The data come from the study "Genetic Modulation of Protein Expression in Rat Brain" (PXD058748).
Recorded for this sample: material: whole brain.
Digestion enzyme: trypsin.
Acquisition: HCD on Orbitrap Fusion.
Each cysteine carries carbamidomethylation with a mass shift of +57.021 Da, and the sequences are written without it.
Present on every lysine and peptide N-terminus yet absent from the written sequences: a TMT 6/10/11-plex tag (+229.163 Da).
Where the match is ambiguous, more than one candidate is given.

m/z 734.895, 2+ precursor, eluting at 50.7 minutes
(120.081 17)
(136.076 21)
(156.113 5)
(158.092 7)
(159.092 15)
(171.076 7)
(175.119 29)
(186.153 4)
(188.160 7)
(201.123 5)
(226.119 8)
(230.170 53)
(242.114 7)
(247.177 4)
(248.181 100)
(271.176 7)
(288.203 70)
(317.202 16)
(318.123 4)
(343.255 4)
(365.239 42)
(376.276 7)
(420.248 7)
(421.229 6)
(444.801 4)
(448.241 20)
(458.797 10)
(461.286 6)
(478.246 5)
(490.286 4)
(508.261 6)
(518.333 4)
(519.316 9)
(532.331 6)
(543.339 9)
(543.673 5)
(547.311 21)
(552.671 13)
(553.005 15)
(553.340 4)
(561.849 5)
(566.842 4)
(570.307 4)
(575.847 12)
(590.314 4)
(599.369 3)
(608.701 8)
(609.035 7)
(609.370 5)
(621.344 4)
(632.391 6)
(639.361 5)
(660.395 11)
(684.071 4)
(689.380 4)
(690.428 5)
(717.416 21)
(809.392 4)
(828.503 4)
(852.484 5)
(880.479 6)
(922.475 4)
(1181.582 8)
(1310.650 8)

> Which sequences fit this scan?
SMVLGYWDIR
Probability: 99%

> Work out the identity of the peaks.
immonium Y = 136.08 | y1-NH3 = 158.09 | immonium W = 159.09 | y1 = 175.12 | whole tag = 230.17 | y2-NH3 = 271.18 | y2 = 288.20 | b1 = 317.20 | a2 = 420.25 | b2 = 448.24 | a3 = 519.32 | b3 = 547.31 | b4 = 660.40 | b5 = 717.42 | y6 = 809.39 | a6 = 852.48 | b6 = 880.48 | y7 = 922.48 | b8 = 1181.58

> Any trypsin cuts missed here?
There are none.

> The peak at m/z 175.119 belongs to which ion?
The m/z 175.119 peak is y1, meaning the last residue (R), charge 1+.